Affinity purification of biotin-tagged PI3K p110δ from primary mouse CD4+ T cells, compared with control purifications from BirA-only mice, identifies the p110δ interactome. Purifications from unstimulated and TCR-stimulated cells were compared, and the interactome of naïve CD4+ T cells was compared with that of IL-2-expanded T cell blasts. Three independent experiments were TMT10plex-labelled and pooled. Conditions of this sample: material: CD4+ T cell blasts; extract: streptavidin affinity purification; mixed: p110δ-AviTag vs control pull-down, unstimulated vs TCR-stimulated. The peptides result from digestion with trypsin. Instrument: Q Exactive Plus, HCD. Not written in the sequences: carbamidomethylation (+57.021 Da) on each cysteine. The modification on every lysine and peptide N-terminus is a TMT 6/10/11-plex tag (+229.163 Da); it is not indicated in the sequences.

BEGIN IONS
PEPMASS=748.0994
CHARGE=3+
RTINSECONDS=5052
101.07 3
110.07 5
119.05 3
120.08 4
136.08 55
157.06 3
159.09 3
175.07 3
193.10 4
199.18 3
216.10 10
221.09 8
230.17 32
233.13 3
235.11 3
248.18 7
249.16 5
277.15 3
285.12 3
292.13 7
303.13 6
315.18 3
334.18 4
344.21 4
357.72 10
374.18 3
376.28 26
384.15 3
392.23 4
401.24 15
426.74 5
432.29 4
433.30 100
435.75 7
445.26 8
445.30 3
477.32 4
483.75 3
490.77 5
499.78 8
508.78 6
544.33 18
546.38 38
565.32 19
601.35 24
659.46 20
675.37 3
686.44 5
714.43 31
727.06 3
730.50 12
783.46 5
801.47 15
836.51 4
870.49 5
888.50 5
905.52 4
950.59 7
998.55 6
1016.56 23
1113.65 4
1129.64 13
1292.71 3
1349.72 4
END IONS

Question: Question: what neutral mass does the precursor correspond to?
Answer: The neutral mass is 2241.276 Da, from (m/z − 1.00728) × 3.

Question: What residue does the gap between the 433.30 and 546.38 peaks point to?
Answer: Here the gap is 113.08, a match for leucine or isoleucine (L/I) with its residue mass of 113.08.

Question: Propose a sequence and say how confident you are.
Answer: NTVGLSSQLYGYALLGK
Probability: 99%
Other contenders: none close

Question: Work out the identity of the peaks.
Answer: {"101.07": "Q immonium", "136.08": "Y immonium", "157.06": "SS-H2O internal", "175.07": "SS internal", "193.10": "YG-CO internal", "216.10": "SQ internal", "221.09": "YG internal", "230.17": "tag ion", "235.11": "YA internal", "249.16": "LY-CO internal", "277.15": "LY internal", "285.12": "SSQ-H2O internal", "292.13": "GYA internal", "303.13": "SSQ internal", "334.18": "LYG internal", "344.21": "b1", "376.28": "y1", "384.15": "YGY internal", "433.30": "y2", "445.26": "b2", "544.33": "b3", "546.38": "y3", "601.35": "b4", "659.46": "y4", "686.44": "a5", "714.43": "b5", "730.50": "y5", "783.46": "b6-H2O", "801.47": "b6", "870.49": "b7-H2O", "888.50": "b7", "950.59": "y7", "998.55": "b8-H2O", "1016.56": "b8", "1113.65": "y8", "1129.64": "b9", "1292.71": "b10", "1349.72": "b11"}